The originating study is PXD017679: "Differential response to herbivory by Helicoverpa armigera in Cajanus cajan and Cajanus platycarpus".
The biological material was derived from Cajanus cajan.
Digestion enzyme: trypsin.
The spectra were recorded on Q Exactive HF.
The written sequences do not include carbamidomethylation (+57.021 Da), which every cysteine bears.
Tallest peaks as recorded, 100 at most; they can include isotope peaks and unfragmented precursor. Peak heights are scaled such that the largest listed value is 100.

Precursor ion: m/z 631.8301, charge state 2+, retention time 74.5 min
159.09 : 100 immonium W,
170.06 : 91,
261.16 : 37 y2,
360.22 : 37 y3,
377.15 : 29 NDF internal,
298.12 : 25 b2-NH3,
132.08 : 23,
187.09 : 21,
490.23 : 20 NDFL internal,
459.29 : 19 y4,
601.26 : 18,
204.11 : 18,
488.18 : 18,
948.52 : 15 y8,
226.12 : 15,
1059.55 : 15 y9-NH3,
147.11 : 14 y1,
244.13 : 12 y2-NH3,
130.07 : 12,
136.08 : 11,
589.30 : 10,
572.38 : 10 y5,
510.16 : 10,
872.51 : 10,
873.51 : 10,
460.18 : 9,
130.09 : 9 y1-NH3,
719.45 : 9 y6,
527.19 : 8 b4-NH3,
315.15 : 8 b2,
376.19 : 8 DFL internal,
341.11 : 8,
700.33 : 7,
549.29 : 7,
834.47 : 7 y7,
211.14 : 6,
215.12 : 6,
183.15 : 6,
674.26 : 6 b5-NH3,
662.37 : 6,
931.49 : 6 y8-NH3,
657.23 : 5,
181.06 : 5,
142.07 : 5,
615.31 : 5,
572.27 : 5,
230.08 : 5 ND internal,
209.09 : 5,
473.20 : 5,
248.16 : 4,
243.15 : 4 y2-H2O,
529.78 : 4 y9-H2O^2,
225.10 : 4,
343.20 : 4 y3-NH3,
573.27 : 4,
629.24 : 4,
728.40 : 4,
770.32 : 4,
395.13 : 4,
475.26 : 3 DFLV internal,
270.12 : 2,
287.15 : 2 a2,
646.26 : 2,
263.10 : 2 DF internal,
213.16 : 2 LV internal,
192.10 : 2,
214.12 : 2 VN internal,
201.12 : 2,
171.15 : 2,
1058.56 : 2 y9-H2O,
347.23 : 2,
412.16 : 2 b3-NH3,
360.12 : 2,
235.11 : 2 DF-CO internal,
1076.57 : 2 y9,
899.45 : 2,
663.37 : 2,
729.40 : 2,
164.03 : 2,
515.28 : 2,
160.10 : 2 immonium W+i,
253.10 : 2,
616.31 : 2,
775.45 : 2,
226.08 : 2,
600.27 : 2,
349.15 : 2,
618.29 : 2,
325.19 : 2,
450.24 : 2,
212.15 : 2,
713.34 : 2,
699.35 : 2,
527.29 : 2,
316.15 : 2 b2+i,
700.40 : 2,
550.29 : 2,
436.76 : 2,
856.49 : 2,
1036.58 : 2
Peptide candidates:
- WQNDFLVVNK	99%
Chemical formula: C59H87N15O16; Calculated monoisotopic mass: 1261.6455 Da; Mass error: +0.1 ppm; Matched intensity: 50%; Bonds covered: 9 of 9; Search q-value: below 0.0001; Source protein: Aminopeptidase N (KK1_011902, A0A151TF15); Location: 849-858; Organism: Cajanus cajan; Residues the ladder does not order: none
Likely co-fragmented peptide: KSGGLGDLKYPLISDVTK (3+, m/z 631.02): y2 248.16, y3 347.23, y5 549.29, b7 615.31, y6 662.37, b8 728.40, y7 775.45, b9 856.49, y8 872.51